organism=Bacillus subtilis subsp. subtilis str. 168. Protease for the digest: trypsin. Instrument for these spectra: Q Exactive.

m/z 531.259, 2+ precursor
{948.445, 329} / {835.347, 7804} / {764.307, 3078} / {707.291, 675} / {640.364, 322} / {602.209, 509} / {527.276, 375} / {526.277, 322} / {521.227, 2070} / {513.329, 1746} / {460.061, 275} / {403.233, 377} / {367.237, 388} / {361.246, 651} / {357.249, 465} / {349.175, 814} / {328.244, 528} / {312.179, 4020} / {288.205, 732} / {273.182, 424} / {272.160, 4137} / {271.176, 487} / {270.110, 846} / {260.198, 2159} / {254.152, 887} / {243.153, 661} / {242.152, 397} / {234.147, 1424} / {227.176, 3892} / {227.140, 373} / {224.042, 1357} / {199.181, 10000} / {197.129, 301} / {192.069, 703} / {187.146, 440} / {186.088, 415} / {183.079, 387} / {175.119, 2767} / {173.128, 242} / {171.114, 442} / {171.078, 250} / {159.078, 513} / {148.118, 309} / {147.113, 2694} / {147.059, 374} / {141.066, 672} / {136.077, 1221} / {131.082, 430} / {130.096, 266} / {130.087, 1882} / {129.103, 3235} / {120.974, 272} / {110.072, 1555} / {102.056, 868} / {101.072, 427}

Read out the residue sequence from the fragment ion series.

The precursor sits at m/z 531.259 with charge 2+, so the neutral mass is 1060.503 Da.

From a start of water plus a proton (19.018), the y ions read from the C-terminal end:
y1 147.113: +128.095 = K
y2 234.147: +87.034 = S
y3 349.175: +115.028 = D
y5 521.227: +172.052 = a gap (could be D + G, in either order)
y 707.291: +186.064 = a gap (could be W, or A + D, or E + G, in either order)
y 764.307: +57.016 = G
y 835.347: +71.040 = A
y 948.445: +113.098 = L/I
Beyond the last y ion, up to the whole peptide (MH+): 113.07 = L/I

Partial sequence: LLAG<gap 186.064><gap 172.052>DSK. L is written for L/I.

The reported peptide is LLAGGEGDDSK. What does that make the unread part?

186.064: GE, 186.064 by calculation
172.052: GD, 172.048 by calculation
The whole peptide comes to 1060.504 Da, against 1060.503 measured.

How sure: 99%
Peak labels:
ion	m/z
imm E	102.056
y1-H2O	129.103
y1-NH3	130.087
y1	147.113
y1+i	148.118
int. AGG	186.088
a2	199.181
b2	227.176
y2	234.147
int. LAG	242.152
y3	349.175
y5	521.227
y7	707.291
y8	764.307
y9	835.347
y10	948.445